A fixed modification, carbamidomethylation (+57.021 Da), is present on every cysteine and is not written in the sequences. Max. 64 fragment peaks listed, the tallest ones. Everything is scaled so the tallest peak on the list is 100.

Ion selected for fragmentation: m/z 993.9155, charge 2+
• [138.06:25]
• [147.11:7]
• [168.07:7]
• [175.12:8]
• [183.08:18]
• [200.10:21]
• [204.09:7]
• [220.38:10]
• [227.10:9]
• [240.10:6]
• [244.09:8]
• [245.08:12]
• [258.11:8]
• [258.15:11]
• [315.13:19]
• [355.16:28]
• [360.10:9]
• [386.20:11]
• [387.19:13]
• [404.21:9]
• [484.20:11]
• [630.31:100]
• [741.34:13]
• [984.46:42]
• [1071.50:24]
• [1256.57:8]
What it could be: {"AQDEDGDGQSPEQPEQEK": "probable, 90%"}
Mods: none
Chemical formula: C78H119N23O38
Matched intensity: 87%
Bonds covered: 8 of 17
Source protein: Lymphocyte specific protein 1 (LSP1, A0A9L0SA76)
Residues: 243-260
Taxon: Equus caballus
Neutral mass: 1985.816 Da
Labelled peaks: 630.31 -> y5, 984.46 -> y8, 355.16 -> internal PEQ, 1071.50 -> y9, 200.10 -> b2, 315.13 -> b3, 183.08 -> b2-NH3, 741.34 -> y6-NH3, 387.19 -> y3-NH3, 245.08 -> internal DE, 484.20 -> internal EQPE, 386.20 -> y3-H2O, 258.15 -> y2-H2O, 360.10 -> internal DED, 404.21 -> y3, 227.10 -> internal PE, 244.09 -> internal QD, 258.11 -> internal EQ, 1256.57 -> y11, 147.11 -> y1, 240.10 -> internal EQ-H2O

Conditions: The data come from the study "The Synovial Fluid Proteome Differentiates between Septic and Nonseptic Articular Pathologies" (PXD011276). Organism of origin: Equus caballus. The proteins were cleaved with trypsin. Instrument: Q Exactive.